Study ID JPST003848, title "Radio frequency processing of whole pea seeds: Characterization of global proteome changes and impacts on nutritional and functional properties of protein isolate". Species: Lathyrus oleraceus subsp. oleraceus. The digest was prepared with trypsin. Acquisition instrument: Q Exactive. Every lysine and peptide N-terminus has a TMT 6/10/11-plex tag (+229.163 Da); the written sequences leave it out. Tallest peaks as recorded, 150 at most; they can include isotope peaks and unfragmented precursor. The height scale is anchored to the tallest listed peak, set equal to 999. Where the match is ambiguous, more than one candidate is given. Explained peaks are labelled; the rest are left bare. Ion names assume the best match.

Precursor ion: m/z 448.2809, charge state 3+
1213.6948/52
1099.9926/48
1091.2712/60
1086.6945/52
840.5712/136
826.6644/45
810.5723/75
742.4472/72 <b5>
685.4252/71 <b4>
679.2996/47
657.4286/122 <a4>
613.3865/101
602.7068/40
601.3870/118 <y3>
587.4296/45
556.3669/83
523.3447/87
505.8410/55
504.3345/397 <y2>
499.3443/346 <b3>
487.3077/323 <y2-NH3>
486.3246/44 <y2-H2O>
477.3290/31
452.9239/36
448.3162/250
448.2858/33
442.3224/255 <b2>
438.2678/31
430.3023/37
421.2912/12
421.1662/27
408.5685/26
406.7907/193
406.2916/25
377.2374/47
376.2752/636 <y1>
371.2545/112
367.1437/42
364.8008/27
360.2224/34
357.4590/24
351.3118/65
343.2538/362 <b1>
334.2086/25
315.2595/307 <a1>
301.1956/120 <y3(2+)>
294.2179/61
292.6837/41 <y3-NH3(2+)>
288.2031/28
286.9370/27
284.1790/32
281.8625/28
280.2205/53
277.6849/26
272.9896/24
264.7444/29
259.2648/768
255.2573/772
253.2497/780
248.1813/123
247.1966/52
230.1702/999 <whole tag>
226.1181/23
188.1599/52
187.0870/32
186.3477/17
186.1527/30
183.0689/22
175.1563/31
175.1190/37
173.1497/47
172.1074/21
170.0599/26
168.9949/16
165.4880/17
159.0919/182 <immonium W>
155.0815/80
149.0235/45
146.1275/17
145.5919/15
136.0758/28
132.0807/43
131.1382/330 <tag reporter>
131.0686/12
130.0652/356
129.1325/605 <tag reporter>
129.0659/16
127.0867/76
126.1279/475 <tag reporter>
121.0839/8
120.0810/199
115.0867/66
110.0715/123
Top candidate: IVGWGPQK [0.99]
Monoisotopic mass: 1341.8175 Da
Precursor mass error: +2.5 ppm
Cleavages seen: 7 of 7
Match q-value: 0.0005
Protein: UDP-glycosyltransferase 83A1 (KIW84_036092, A0A9D4Y3Z8)
Species: Pisum sativum
Neutral mass: 1341.821 Da
Stretches of unproven order: none